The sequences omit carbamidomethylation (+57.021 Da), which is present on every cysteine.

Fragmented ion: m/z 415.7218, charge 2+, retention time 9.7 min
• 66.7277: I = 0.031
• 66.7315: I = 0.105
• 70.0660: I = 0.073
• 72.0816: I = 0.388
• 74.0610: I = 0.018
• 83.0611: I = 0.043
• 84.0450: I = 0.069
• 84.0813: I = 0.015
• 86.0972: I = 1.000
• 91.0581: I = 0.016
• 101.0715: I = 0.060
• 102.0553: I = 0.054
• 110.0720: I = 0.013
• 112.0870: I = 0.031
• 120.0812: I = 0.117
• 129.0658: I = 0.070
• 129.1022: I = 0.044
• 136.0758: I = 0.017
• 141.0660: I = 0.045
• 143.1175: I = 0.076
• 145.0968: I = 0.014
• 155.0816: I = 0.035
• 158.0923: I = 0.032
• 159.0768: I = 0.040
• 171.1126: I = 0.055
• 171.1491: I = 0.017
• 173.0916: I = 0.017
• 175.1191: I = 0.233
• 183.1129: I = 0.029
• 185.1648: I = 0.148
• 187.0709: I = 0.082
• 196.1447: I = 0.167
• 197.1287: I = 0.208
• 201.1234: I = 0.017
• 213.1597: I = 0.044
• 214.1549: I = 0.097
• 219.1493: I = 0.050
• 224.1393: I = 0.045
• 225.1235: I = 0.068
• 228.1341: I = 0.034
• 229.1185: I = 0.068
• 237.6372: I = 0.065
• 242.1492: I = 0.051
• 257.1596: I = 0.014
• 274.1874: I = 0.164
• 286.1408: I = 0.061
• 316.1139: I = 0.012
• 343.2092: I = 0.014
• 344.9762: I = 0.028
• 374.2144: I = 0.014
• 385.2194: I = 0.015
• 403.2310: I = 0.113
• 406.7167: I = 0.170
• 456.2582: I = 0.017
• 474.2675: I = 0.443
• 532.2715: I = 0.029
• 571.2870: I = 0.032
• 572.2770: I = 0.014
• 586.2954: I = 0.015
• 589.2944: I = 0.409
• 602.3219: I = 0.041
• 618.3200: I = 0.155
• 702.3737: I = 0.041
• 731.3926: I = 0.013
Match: QIDAEVR [secure]
Mods: none | Molecular formula: C34H59N11O13 | Monoisotopic mass: 829.4294 Da | Precursor error: -0.4 ppm | Explained intensity: 67% | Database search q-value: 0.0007 | Protein match: ATP-dependent zinc metalloprotease FtsH (ftsH, Q1D491) | Organism: Myxococcus xanthus
Fragment ions: imm. V = 72.0816, imm. E-H2O = 84.0450, imm. L/I = 86.0972, a1 = 101.0715, imm. E = 102.0553, imm. R-NH3 = 112.0870, y1-NH3 = 158.0923, internal DA-CO = 159.0768, y1 = 175.1191, internal DA = 187.0709, internal ID-CO = 201.1234, a2 = 214.1549, b2-H2O = 224.1393, b2-NH3 = 225.1235, internal ID = 229.1185, y4²⁺ = 237.6372, b2 = 242.1492, y2-NH3 = 257.1596, y2 = 274.1874, internal DAE = 316.1139, y3-H2O = 385.2194, y3 = 403.2310, prec-H2O²⁺ = 406.7167, y4-H2O = 456.2582, y4 = 474.2675, y5-H2O = 571.2870, y5 = 589.2944, y6 = 702.3737

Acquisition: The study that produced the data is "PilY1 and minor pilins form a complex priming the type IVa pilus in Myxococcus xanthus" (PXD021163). organism=Myxococcus xanthus DK 1622. Sample details: strain: DK1622 derivative. Peptides were generated by digestion with trypsin. The measurements were made on Q Exactive.